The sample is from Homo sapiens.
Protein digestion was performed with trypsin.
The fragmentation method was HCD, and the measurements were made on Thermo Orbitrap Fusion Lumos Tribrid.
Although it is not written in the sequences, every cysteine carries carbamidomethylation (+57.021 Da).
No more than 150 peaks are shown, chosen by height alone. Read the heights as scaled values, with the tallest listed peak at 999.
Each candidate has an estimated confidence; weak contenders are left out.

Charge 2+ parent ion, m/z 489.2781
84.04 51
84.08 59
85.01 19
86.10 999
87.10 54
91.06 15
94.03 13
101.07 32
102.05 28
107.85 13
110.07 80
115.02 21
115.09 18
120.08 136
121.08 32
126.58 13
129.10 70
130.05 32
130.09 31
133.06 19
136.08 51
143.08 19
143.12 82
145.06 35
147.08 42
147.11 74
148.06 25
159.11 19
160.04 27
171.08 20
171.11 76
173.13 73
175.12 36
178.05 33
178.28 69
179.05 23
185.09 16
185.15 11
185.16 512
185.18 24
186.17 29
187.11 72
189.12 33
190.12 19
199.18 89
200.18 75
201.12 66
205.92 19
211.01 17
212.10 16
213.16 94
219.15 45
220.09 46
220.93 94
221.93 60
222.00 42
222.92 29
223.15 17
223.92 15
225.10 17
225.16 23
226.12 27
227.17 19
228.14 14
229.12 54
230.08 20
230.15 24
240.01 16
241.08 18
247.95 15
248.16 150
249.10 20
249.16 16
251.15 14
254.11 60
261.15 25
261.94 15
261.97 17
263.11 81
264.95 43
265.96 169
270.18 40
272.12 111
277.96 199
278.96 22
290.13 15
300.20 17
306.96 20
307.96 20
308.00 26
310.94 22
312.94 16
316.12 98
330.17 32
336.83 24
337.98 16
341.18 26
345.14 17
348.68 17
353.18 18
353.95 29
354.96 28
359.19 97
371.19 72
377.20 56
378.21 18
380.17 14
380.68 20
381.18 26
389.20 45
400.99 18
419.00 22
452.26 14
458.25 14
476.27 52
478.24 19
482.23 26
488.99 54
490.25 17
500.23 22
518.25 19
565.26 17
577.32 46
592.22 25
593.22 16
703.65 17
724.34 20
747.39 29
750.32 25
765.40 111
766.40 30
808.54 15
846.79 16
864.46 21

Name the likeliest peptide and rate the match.
IVSTTVETK
Probability: 99%

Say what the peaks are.
ion	m/z
y(1)	147.11
y(2)	248.16
y(3)	377.20
y(4)	476.27
y(5)	577.32
y(7)	765.40
y(8)	864.46
b(2)	213.16
b(3)	300.20
y(1)-18	129.10
y(1)-17	130.09
y(2)-18	230.15
y(3)-18	359.19
y(7)-18	747.39
a(2)	185.16
internal-STT-18	272.12
internal-STT	290.13
internal-TVE	330.17
internal-VSTT	389.20
Imm-E-18	84.04
Imm-K-17	84.08
Imm-L/I	86.10
Imm-E	102.05
Imm-L/I+i	87.10
a(2)+i	186.17
y(2)+i	249.16
y(7)+i	766.40

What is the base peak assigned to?
m/z 86.10 is due to Imm-L/I, that is, the immonium ion of leucine or isoleucine.

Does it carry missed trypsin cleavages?
No missed sites.

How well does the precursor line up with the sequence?
The calculated m/z comes out at 489.2793, for an error of -2.5 ppm.